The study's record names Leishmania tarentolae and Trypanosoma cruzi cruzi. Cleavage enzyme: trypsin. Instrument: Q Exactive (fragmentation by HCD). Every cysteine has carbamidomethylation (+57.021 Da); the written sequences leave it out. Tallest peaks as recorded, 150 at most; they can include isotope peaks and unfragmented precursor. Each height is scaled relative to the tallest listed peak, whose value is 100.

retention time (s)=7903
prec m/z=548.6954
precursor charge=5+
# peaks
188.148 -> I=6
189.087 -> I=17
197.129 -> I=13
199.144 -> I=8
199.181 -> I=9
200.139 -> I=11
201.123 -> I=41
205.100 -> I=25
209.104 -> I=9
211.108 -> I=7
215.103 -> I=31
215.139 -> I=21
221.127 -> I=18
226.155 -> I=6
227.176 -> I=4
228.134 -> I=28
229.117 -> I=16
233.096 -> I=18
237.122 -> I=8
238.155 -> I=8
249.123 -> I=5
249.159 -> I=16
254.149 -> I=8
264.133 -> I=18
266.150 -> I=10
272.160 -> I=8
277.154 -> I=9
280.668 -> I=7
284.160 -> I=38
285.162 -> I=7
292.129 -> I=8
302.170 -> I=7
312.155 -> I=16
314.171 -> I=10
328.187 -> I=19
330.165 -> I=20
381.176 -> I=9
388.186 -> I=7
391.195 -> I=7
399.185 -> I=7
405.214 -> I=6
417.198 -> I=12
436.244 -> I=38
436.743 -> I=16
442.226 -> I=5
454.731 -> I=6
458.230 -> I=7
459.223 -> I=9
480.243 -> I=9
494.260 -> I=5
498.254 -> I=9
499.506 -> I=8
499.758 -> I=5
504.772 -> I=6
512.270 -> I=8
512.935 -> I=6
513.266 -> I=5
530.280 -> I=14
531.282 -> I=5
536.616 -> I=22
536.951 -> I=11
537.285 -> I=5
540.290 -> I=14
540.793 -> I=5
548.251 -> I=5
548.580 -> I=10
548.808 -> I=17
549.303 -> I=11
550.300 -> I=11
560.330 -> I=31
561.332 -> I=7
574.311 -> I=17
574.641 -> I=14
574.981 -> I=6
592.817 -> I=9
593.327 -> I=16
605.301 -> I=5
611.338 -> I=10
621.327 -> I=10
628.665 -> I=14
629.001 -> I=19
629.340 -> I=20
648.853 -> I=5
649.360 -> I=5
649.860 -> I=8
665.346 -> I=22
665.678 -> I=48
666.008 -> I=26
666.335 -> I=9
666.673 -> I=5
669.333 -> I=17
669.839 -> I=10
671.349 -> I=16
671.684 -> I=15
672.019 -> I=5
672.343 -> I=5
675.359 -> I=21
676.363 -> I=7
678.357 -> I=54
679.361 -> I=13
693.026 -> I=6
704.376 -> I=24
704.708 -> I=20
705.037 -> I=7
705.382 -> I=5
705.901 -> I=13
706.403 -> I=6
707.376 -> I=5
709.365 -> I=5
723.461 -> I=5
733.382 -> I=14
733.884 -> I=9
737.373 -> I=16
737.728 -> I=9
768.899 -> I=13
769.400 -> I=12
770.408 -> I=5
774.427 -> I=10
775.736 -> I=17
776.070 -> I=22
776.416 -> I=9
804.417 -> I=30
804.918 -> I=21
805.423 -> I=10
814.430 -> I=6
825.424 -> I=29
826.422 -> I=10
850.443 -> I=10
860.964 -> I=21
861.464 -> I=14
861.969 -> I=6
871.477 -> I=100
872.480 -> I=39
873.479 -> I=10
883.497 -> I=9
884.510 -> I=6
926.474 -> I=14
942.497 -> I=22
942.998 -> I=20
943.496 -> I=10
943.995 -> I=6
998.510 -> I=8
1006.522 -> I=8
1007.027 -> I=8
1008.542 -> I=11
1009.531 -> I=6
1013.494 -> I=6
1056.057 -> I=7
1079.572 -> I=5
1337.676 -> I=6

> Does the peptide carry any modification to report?
No, nothing to report.

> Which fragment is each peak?
y4+ (560.330), y4++ (280.668), y5+ (675.359), y6+ (774.427), y7+ (871.477), y7++ (436.244), y8+ (1008.542), y8++ (504.772), y9+ (1079.572), y9++ (540.290), y11+ (1337.676), y11++ (669.333), y12++ (733.382), y13++ (768.899), y13+++ (512.935), y14++ (804.417), y14+++ (536.616), y15++ (860.964), y15+++ (574.311), y16++ (942.497), y16+++ (628.665), y17++ (1006.522), y17+++ (671.349), y18++ (1056.057), y18+++ (704.376), y20+++ (775.736), b2+ (201.123), b3+ (302.170), b5+ (530.280), y4-NH3++ (272.160), b3-H2O+ (284.160), b5-H2O+ (512.270), b6-H2O+ (611.338), b17-NH3++ (926.474), internal-ST (189.087), internal-PV (197.129), internal-VV (199.144), internal-AK (200.139), internal-AH (209.104), internal-DV (215.103), internal-TL (215.139), internal-VQ (228.134), internal-LD (229.117), internal-YL-CO (249.159), internal-QY-CO (264.133), internal-YL (277.154), internal-QY (292.129), internal-PVD (312.155), internal-DVV (314.171), internal-LDV (328.187), internal-TLD (330.165), internal-VQY (391.195), internal-QYL (405.214), internal-STLD (417.198), internal-DVVQ (442.226), b3-H2O+ isotope (285.162), y7++ isotope (436.743), y13+++ isotope (513.266), b5+ isotope (531.282), y14+++ isotope (536.951), y14+++ 2nd isotope (537.285), y9++ isotope (540.793), y4+ isotope (561.332), y15+++ isotope (574.641), y16+++ isotope (629.001), y16+++ 2nd isotope (629.340), y11++ isotope (669.839), y17+++ isotope (671.684), y17+++ 2nd isotope (672.019), y5+ isotope (676.363), y18+++ isotope (704.708), y18+++ 2nd isotope (705.037), y12++ isotope (733.884), y13++ isotope (769.400), y20+++ isotope (776.070), y14++ isotope (804.918), y14++ 2nd isotope (805.423), y15++ isotope (861.464), y15++ 2nd isotope (861.969), y7+ isotope (872.480), y7+ 2nd isotope (873.479), y16++ isotope (942.998), y16++ 2nd isotope (943.496), y16++ 3rd isotope (943.995), y17++ isotope (1007.027)

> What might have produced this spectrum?
LSTLDVVQYLAAKEEAHPVDWAKR
Posterior probability: 99%
Runners-up: -

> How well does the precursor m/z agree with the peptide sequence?
theoretical_mz=548.6951; error=+0.5 ppm.

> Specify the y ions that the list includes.
y4, y5, y6, y7, y8, y9, y11, y12, y13, y14, y15, y16, y17, y18 and y20.